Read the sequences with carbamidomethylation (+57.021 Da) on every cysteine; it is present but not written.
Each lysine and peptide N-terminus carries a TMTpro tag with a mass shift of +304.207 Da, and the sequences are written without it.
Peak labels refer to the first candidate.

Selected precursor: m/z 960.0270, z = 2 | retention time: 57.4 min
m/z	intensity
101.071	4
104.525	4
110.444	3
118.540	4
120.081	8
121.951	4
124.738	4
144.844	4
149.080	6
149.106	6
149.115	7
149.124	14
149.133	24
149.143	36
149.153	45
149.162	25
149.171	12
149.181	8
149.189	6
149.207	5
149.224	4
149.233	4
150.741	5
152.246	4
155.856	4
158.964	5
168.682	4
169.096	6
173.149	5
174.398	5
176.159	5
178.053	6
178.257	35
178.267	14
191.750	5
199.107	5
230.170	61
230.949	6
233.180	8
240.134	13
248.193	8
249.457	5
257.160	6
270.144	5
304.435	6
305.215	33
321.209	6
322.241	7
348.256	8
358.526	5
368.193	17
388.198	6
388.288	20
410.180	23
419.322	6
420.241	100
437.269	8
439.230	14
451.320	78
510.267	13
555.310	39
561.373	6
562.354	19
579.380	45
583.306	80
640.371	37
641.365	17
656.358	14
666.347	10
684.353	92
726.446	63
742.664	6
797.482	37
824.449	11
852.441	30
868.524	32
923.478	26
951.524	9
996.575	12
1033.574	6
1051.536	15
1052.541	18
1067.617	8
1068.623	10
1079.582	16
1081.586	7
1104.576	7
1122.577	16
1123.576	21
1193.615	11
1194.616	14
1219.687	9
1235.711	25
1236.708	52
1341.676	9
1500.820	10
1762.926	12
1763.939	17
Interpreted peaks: nothing assigned
Matches: unassigned
Measured neutral mass: 1918.039 Da

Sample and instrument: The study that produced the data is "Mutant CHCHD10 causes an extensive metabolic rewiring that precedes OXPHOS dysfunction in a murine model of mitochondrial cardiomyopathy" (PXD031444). Origin (species): Mus musculus. Experimental condition: material: heart. Peptides were produced with trypsin as the protease. The instrument in this experiment was Orbitrap Fusion Lumos; ions were fragmented by HCD.